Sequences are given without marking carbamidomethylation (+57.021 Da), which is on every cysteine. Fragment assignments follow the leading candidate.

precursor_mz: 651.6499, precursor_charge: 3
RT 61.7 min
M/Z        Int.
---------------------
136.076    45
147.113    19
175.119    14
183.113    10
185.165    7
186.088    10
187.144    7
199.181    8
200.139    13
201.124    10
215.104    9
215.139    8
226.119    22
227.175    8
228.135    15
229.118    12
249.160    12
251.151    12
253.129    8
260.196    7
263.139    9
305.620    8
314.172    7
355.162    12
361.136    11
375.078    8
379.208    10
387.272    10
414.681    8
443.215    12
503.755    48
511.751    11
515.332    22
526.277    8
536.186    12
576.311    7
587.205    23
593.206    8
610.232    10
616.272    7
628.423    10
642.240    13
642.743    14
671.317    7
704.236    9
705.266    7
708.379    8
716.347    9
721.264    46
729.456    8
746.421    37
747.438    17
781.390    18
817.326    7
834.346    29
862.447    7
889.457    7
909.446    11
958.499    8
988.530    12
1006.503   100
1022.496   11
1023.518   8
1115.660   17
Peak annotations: y(1) +K (147.113) | y(2) +L (260.196) | y(6) (781.390) | y(7) +Q (909.446) | y(8) +P (1006.503) | y(8)^2+ (503.755) | b(4) (536.186) | b(5) +G (593.206) | b(6) +Q (721.264) | b(7) +I (834.346) | b(6)-NH3 (704.236) | b(7)-NH3 (817.326) | internal PQE (355.162) | internal PQEFN (616.272)
Peptide: MM[Oxidation]EQGQILPQEFNMLK
Reliability: 0.55
Alternatives: M[Oxidation]MEQGQILPQEFNMLK (prob. 0.45)
Protein: Uncharacterized protein (PSYICH_LOCUS1754, A0A9P0CJC7); Neutral mass: 1951.928 Da

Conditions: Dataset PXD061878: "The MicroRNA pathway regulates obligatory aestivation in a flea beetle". The sample was prepared from Psylliodes chrysocephalus. Conditions of this sample: material: whole body, adult females (pool of 4). Proteolysis: trypsin. The instrument in this experiment was Q Exactive; ions were fragmented by HCD.